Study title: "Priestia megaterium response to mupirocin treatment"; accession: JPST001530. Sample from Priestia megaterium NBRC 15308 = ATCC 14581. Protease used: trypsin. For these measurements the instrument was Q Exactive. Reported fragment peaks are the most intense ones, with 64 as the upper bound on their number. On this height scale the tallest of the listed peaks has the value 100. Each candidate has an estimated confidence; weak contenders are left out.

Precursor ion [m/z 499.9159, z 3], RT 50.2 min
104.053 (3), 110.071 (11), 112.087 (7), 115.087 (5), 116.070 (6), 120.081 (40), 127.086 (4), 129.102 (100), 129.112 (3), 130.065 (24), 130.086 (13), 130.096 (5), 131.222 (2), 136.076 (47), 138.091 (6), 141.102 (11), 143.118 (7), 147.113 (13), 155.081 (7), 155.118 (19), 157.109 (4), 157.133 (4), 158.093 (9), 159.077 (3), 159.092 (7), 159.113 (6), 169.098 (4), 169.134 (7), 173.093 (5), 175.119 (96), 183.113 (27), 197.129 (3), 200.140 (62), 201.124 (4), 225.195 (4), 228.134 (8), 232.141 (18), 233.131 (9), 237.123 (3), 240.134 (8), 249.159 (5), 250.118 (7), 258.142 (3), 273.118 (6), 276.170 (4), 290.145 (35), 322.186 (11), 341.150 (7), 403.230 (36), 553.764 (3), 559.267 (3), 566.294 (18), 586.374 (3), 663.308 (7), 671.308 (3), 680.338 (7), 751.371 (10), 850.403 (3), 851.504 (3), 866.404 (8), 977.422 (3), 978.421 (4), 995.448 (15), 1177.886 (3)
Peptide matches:
  NLFKEDANYLDR [high]
PTMs: none
Formula: C66H100N18O22
Theoretical neutral mass: 1496.7260 Da
Intensity explained: 52%
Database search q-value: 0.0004
Taxon: Priestia megaterium
Matched peaks: immonium R-NH3 = 112.087 | immonium F = 120.081 | immonium R = 129.112 | immonium Y = 136.076 | y1-H2O = 157.109 | y1-NH3 = 158.093 | y1 = 175.119 | a2 = 200.140 | b2 = 228.134 | y2-NH3 = 273.118 | internal FK = 276.170 | y2 = 290.145 | y3 = 403.230 | y9-NH3^2 = 553.764 | y4 = 566.294 | y5-NH3 = 663.308 | y5 = 680.338 | y6 = 751.371 | y7 = 866.404 | y8-H2O = 977.422 | y8-NH3 = 978.421 | y8 = 995.448